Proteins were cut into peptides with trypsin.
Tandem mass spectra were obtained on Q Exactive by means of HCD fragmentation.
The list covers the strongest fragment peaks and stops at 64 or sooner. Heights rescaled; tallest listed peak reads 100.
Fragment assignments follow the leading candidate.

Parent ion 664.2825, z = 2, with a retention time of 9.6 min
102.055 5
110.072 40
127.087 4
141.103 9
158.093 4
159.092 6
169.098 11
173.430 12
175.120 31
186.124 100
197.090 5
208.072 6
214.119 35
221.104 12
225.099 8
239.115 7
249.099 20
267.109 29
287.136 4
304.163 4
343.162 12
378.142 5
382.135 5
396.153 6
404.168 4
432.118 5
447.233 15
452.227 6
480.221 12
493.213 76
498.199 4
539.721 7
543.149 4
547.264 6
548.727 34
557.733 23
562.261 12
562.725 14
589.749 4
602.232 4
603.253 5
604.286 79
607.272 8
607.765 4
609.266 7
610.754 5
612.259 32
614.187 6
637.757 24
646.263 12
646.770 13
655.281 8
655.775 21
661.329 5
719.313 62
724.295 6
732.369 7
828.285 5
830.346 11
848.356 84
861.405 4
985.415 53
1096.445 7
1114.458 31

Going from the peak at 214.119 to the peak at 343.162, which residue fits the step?
The interval measures 129.043 and matches glutamate (E), residue mass 129.043.

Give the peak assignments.
175.120 (y1) | 304.163 (y2) | 547.264 (y4) | 604.286 (y5) | 719.313 (y6) | 848.356 (y7) | 985.415 (y8) | 493.213 (y8²⁺) | 1114.458 (y9) | 557.733 (y9²⁺) | 607.272 (y10²⁺) | 214.119 (b2) | 343.162 (b3) | 480.221 (b4) | 609.266 (b5) | 724.295 (b6) | 158.093 (y1-NH3) | 287.136 (y2-NH3) | 830.346 (y7-H2O) | 1096.445 (y9-H2O) | 548.727 (y9-H2O²⁺) | 197.090 (b2-NH3) | 186.124 (a2) | 452.227 (a4) | 655.281 (prec-H2O²⁺) | 655.775 (prec-NH3²⁺) | 239.115 (internal EH-CO) | 249.099 (internal EH-H2O) | 267.109 (internal EH) | 378.142 (internal EHE-H2O) | 382.135 (internal HED) | 396.153 (internal EHE) | 102.055 (imm E) | 110.072 (imm H) | 159.092 (imm W)

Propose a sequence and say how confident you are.
NVEHEDGGWER
Certainty: probable, 90%

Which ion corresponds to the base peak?
m/z 186.124 corresponds to a2, i.e. the first 2 residues (NV), charge 1+, minus CO.

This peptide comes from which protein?
T4O12.22 (Q9LQR7), residues 193 to 203 (shared; other genes: 3).

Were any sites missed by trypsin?
Count: 0.

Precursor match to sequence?
Calculated m/z: 664.2867; error: -6.4 ppm.